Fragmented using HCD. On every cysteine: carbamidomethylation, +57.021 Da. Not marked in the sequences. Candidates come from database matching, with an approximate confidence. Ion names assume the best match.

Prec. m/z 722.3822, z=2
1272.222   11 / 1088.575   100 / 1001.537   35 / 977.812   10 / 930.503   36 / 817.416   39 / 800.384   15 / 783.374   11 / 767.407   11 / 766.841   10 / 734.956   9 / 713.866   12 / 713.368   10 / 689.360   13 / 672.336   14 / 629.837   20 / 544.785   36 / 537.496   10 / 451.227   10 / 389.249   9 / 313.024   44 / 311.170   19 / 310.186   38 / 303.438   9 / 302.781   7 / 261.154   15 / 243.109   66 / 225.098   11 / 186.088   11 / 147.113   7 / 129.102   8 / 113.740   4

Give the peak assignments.
129.102 = y1-H2O; 147.113 = y1; 186.088 = b2; 225.098 = b3-H2O; 243.109 = b3; 261.154 = y2; 389.249 = y3; 544.785 = y10++; 629.837 = y12++; 672.336 = y6-NH3; 689.360 = y6; 713.368 = precursor-H2O++; 713.866 = precursor-NH3++; 800.384 = y7-NH3; 817.416 = y7; 930.503 = y8; 1001.537 = y9; 1088.575 = y10

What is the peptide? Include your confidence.
ANGISAIQQGDKNK - firm

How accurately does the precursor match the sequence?
Error +1.4 ppm vs. calculated m/z 722.3812.

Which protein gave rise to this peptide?
Fanconi anemia group M protein (FANCM, Q8IYD8), residues 428 to 441.